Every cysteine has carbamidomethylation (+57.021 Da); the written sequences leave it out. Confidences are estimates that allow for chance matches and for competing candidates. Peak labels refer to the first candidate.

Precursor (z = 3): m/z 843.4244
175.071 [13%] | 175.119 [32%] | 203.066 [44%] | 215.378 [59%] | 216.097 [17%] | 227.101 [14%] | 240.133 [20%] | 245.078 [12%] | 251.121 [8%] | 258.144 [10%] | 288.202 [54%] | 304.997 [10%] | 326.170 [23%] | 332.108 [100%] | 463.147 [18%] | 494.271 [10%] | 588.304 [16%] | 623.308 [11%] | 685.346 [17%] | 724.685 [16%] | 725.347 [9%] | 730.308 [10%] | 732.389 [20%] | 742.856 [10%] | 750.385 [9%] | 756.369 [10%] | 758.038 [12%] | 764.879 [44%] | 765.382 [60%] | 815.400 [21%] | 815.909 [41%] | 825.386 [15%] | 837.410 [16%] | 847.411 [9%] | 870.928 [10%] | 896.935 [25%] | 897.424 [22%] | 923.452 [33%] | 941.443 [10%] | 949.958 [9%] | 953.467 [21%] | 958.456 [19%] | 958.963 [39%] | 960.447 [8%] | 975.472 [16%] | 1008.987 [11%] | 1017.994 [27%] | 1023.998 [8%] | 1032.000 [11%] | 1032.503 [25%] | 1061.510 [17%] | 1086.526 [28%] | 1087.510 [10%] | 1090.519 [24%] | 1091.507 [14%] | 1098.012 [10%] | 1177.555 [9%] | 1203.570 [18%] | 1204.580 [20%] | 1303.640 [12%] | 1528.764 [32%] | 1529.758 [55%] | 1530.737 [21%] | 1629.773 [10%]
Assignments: {"y1": 175.119, "b3-H2O": 240.133, "b3": 258.144, "b5": 494.271, "b6": 623.308, "p-H2O+++": 837.410, "y15++": 896.935, "b17-NH3++": 941.443, "b17++": 949.958, "y16++": 953.467, "y17-H2O++": 1008.987, "y17++": 1017.994, "y18++": 1086.526, "b21++": 1177.555}
Ranking:
1) GTVVHEIGHALGFWHEQSRPDR | 90%
Modified residues: none
Molecular formula: C112H166N36O32
Calculated monoisotopic mass: 2527.2469 Da
Share of listed intensity explained: 17%
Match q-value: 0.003
Observed mass: 2527.251 Da
Residues the ladder does not order: G1-V3, G8-Q17, S18-D21

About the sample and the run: The digestion used trypsin. Measured on Q Exactive HF-X (HCD).